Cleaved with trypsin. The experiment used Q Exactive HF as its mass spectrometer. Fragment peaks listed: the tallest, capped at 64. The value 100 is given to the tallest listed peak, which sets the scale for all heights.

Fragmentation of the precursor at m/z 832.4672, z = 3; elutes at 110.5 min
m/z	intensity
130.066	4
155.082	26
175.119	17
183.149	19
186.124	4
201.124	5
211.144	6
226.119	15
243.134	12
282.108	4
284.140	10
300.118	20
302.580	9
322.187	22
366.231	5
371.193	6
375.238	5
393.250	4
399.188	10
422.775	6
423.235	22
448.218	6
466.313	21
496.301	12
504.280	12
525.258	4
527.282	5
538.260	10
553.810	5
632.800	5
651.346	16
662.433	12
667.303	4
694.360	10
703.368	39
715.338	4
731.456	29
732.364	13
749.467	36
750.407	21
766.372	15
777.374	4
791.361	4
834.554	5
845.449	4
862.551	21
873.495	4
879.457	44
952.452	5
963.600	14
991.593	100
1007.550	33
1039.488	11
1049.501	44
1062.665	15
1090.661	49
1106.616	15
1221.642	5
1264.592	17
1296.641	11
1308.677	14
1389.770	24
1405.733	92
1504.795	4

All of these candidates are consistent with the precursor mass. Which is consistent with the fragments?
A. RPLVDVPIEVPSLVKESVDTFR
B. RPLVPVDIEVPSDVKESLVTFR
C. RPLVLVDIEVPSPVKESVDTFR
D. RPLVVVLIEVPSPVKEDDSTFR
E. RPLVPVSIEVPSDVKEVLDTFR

E

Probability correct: 0.99
Matched peaks: 991.593 is b9; 1405.733 is y12; 1090.661 is b10; 879.457 is y7; 703.368 is y12(2+); 749.467 is b7; 1007.550 is y8; 731.456 is b7-H2O; 1389.770 is b13; 322.187 is y2; 423.235 is y3; 466.313 is b4; 750.407 is y6; 862.551 is b8; 300.118 is int. PSD; 183.149 is int. PL-CO; 175.119 is y1; 651.346 is y5; 1106.616 is y9; 1062.665 is a10; 963.600 is a9; 1308.677 is y11; 496.301 is b9(2+); 243.134 is int. IE; 504.280 is y8(2+); 662.433 is b6; 538.260 is y4; 694.360 is y12-H2O(2+); 399.188 is int. VPSD; 422.775 is b8-H2O(2+); 211.144 is int. PL; 553.810 is y9(2+); 1221.642 is y10; 834.554 is a8; 375.238 is b7(2+); 201.124 is int. SI; 527.282 is int. PSDVK; 366.231 is b7-H2O(2+); 1504.795 is y13; 873.495 is b16(2+); 282.108 is int. PSD-H2O